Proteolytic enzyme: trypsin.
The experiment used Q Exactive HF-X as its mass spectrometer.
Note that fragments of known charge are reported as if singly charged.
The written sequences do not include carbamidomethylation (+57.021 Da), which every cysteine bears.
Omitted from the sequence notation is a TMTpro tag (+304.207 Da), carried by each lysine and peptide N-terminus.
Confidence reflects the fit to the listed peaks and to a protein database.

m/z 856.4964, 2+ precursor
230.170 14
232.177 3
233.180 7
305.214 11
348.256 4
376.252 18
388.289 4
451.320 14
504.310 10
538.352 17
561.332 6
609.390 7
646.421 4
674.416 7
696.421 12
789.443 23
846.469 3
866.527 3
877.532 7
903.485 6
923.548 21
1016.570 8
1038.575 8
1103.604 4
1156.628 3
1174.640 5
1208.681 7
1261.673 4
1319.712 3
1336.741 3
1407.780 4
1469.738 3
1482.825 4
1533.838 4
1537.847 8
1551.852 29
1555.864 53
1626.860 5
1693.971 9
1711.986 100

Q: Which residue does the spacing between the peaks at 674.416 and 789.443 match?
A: Spacing 115.027 -> aspartate (D), residue mass 115.027.

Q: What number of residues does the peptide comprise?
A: Residues: 12.

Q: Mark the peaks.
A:
ion	m/z
cleaved tag	305.214
a1	348.256
b1	376.252
y1	451.320
b2	504.310
y2	538.352
b3	561.332
y3	609.390
a4	646.421
b4	674.416
y4	696.421
b5	789.443
b6	846.469
y6	866.527
b7	903.485
y7	923.548
b8	1016.570
y8	1038.575
b9	1103.604
b10-H2O	1156.628
b10	1174.640
y10	1208.681
b11	1261.673
y11-NH3	1319.712
y11	1336.741
parent	1711.986

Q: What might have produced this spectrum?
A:
1. AQGLDGGLSASK, 0.99